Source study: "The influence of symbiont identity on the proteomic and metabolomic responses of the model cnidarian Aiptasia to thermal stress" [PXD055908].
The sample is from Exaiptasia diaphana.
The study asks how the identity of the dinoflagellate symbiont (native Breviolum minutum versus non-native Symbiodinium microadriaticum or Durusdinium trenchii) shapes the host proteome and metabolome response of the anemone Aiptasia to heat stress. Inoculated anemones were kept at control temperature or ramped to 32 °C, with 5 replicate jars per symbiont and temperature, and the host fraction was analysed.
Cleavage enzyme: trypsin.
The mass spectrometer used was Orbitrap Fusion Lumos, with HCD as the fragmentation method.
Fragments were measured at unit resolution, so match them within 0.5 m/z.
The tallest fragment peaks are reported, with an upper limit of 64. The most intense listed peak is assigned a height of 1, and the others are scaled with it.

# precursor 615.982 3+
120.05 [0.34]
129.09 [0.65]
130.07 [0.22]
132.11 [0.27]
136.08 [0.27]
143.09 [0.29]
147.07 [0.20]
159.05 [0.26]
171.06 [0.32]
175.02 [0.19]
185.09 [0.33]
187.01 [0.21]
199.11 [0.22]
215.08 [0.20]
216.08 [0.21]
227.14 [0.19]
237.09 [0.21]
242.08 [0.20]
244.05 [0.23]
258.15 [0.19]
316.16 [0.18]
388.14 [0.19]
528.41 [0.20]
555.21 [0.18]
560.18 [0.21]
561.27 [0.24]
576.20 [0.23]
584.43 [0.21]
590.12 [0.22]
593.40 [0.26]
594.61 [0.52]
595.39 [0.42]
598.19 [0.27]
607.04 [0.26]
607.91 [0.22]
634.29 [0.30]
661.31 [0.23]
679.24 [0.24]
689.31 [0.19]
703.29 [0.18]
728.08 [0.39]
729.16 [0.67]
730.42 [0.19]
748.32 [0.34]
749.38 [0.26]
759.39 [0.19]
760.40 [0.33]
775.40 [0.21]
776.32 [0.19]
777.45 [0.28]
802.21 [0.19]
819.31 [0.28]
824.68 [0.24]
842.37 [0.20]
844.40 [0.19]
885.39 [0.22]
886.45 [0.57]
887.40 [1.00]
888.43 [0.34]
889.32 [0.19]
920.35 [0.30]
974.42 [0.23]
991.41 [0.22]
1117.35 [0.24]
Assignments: 120.05 is imm. F | 129.09 is b2+ or y1-H2O+ | 136.08 is imm. Y | 147.07 is y1+ | 258.15 is y2-NH3+ | 561.27 is y11++ or b6-H2O+ | 590.12 is y5+ | 593.40 is b12++ | 634.29 is y12++ | 661.31 is y6+ | 748.32 is y7+ | 777.45 is b16-H2O++ | 819.31 is y8+ | 920.35 is y9+ | 991.41 is y10+
Peptide candidates:
1. AGTYSVFEATASAESVKK - firm, 99%
Mods: none
Elemental formula: C81H128N20O29
Monoisotopic mass: 1844.9156 Da
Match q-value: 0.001
Source protein: Peptidase C14 caspase domain-containing protein (A0A913XZ59)
Neutral mass: 1844.924 Da
Residues whose order the peaks leave open: A1-V6, F7-E8, E14-K17